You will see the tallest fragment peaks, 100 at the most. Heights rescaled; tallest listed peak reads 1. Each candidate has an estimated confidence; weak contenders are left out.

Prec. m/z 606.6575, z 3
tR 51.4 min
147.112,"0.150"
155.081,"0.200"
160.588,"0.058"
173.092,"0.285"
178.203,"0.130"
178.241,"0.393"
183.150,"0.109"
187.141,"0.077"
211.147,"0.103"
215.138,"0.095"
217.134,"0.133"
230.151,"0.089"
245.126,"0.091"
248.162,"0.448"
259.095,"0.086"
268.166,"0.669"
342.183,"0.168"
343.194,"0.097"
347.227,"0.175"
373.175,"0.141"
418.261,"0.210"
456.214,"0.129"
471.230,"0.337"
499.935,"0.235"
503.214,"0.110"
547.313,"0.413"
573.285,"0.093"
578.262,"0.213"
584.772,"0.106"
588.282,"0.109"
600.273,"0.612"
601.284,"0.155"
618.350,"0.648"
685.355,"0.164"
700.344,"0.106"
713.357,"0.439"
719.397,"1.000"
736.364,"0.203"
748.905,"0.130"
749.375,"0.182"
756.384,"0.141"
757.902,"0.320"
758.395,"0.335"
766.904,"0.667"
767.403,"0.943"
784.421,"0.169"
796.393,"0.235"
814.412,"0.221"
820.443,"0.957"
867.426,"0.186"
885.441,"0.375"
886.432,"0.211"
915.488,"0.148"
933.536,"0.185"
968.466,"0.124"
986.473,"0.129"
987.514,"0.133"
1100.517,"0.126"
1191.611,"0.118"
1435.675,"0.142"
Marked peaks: -
Top hit: no peptide assigned

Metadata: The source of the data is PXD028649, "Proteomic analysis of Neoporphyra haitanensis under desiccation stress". The sample under study is from Pyropia haitanensis. The protein sample was treated with trypsin for digestion. These are HCD spectra acquired on Orbitrap Fusion Lumos.